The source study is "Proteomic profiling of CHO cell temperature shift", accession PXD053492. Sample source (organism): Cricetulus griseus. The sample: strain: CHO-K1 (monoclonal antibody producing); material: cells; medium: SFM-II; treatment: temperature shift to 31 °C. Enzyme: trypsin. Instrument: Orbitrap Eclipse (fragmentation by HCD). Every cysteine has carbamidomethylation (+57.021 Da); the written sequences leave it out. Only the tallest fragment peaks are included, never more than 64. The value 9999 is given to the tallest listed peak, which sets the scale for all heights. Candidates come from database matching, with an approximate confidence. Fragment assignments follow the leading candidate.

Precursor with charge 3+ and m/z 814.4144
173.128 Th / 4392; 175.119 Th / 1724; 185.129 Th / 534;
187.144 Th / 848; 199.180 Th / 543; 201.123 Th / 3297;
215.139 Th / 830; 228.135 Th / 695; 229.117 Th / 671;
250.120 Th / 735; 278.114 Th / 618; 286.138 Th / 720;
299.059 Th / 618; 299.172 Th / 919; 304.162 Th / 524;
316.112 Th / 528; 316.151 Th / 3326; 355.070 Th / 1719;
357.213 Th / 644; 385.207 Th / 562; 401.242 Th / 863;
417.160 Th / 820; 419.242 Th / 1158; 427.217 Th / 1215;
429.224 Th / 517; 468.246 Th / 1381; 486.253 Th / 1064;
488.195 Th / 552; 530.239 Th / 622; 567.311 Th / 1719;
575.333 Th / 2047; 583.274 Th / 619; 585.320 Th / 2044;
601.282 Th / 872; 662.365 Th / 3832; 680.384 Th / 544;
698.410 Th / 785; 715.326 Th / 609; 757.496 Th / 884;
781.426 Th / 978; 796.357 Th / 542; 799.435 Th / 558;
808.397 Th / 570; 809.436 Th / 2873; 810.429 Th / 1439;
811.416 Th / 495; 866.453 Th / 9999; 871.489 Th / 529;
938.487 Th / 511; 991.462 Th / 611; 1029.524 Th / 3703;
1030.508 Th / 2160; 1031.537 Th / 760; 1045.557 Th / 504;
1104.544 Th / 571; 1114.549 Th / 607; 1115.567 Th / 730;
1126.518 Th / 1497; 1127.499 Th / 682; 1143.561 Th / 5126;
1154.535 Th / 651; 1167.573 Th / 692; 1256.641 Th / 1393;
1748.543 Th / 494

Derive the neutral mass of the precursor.
It is 2440.221 Da, since (m/z − 1.00728) × 3 gives that value.

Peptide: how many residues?
Residues: 23.

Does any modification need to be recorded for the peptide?
No, none.

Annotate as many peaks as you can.
y1 175.119
y3 419.242
y5 575.333
y6 662.365
y7 809.436
y8 866.453
y9 1029.524
y10 1143.561
y11 1256.641
b2 201.123
b3 316.151
b5 486.253
b6 585.320
b7 698.410
b11 1114.549
y10-NH3 1126.518
b5-H2O 468.246
b6-H2O 567.311
b12-H2O 1167.573
a2 173.128
internal AL 185.129
internal IT-CO 187.144
internal IT 215.139
internal LN 228.135
internal DI 229.117
internal NY-CO 250.120
internal NY 278.114
internal DIG 286.138
internal ALN 299.172
internal AED 316.112
internal VDIG 385.207
internal TAED 417.160

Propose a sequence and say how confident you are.
TVDIGVITAEDALNYGFSGVMLR (near certain)